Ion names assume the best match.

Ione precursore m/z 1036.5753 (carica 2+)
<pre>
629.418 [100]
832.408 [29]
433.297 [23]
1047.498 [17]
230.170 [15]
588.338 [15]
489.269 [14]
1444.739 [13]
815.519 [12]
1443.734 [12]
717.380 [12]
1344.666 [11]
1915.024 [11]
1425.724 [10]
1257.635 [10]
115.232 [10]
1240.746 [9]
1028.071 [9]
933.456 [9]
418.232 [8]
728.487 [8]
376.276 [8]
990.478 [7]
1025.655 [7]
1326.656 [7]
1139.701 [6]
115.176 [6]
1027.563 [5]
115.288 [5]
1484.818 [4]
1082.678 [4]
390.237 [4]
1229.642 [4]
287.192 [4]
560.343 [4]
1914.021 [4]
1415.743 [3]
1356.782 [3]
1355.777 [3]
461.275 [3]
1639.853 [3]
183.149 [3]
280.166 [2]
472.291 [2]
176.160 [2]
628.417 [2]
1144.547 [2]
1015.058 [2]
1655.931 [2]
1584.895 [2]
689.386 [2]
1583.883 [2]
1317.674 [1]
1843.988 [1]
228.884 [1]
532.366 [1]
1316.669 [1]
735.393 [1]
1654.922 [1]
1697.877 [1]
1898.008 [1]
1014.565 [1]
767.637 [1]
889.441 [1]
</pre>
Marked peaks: y1 +K(+229.16) = 376.276; y2 +G = 433.297; y3 +V = 532.366; y4 +P = 629.418; y5 +V = 728.487; y6 +S = 815.519; y8 +PI = 1025.655; y9 +G = 1082.678; y10 +G = 1139.701; y11 +T = 1240.746; y12 +D = 1355.777; y13 +E = 1484.818; y14 +V = 1583.883; y15 +A = 1654.922; b1 +(+229.16)-G = 287.192; b2 +M = 418.232; b3 +A = 489.269; b4 +V = 588.338; b5 +E = 717.380; b6 +D = 832.408; b7 +T = 933.456; b8 +G = 990.478; b9 +G = 1047.498; b10 +P = 1144.547; b11 +I = 1257.635; b12 +S = 1344.666; b13 +V = 1443.734; b15 +PV = 1639.853; b12-H2O = 1326.656; b13-H2O = 1425.724; a2 = 390.237; a3 = 461.275; a4 = 560.343; a5 = 689.386; a11 = 1229.642; a12 = 1316.669; a13 = 1415.743; precursor-H2O^2 = 1027.563; precursor-NH3^2 = 1028.071; whole tag = 230.170; a12 isotope = 1317.674; y12 isotope = 1356.782; b13 isotope = 1444.739; y14 isotope = 1584.895; y15 isotope = 1655.931
Peptide candidates:
* (+229.16)-GMAVEDTGGPISVPVGK(+229.16) (99%)
PTMs: a TMT 6/10/11-plex tag on the N-terminus and a TMT 6/10/11-plex tag on K17 | Theoretical neutral mass: 2071.1389 Da | Precursor error: -1.4 ppm | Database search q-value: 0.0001 | Protein's organism: Lacticaseibacillus rhamnosus | Order not fixed by the main ion series: none

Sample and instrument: The specimen is from Lacticaseibacillus rhamnosus. Conditions of this sample: strain: BS-Pro-8 (KCTC 15876BP); material: bacterial vesicles (extracellular vesicles and cell-derived vesicles, pooled); method: TMT 6-plex, nano-LC C18, Orbitrap Exploris 480; tmt channels: extracellular vesicles and cell-derived vesicles. Peptides were produced with trypsin as the protease. The data were collected using HCD fragmentation.